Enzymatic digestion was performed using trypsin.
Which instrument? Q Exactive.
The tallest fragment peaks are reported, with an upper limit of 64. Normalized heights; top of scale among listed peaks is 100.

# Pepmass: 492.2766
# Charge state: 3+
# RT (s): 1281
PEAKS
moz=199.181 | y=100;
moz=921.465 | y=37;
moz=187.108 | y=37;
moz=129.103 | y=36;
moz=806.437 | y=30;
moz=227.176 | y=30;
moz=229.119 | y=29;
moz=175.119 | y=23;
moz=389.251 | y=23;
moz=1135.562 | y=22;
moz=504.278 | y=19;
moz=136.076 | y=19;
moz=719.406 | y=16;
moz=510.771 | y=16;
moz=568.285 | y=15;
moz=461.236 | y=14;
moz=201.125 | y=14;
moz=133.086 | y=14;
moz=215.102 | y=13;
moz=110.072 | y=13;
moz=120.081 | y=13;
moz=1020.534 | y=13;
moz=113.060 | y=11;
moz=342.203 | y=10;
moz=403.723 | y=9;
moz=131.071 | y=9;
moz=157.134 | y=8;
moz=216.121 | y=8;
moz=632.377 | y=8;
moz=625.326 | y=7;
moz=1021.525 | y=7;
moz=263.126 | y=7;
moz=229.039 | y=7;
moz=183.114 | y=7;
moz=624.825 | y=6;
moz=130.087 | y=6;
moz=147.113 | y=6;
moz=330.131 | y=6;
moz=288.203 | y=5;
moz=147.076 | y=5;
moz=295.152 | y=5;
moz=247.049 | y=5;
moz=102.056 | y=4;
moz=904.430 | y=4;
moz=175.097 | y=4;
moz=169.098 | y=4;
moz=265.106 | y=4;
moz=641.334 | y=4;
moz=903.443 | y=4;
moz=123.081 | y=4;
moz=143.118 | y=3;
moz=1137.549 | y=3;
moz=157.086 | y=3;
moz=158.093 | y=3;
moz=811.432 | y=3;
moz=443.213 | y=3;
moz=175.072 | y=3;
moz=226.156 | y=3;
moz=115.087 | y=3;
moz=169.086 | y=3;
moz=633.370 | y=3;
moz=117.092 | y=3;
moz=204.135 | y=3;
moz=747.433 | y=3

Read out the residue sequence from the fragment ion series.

Neutral precursor mass: 1473.808 Da, from m/z 492.2766 at charge 3+.

y ladder as read from the C-terminus, with water plus a proton (19.018) as the base:
y1 175.119: +156.101 = R
y2 288.203: +113.084 = L/I
y3 389.251: +101.048 = T
y4 504.278: +115.027 = D
y5 632.377: +128.099 = K
y6 719.406: +87.029 = S
y7 806.437: +87.031 = S
y8 921.465: +115.028 = D
y9 1020.534: +99.069 = V
y10 1135.562: +115.028 = D
From the last y ion to the whole peptide (MH+): 339.25 = a gap, left open

What the steps support is [339.25 Da]DVDSSKDTLR; they leave the rest open. Leu and Ile weigh the same, so both are written L.

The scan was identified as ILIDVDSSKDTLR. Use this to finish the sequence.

ILI weighs 339.252, for the gap of 339.25.
Total: 1473.804 Da calculated, 1473.808 Da from the precursor.

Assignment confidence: 99%
Interpreted peaks: int SS-CO = 147.076 | y1-NH3 = 158.093 | int SS = 175.072 | y1 = 175.119 | int DV-CO = 187.108 | a2 = 199.181 | int ID-CO = 201.125 | int DV = 215.102 | b2 = 227.176 | int ID = 229.119 | y2 = 288.203 | int DVD = 330.131 | int LID = 342.203 | y3 = 389.251 | y7^2+ = 403.723 | int IDVD = 443.213 | y8^2+ = 461.236 | y4 = 504.278 | y9^2+ = 510.771 | y10^2+ = 568.285 | y11^2+ = 624.825 | y11^2+ iso1 = 625.326 | y5 = 632.377 | y6 = 719.406 | y7 = 806.437 | y8-NH3 = 904.430 | y8 = 921.465 | y9 = 1020.534 | y10 = 1135.562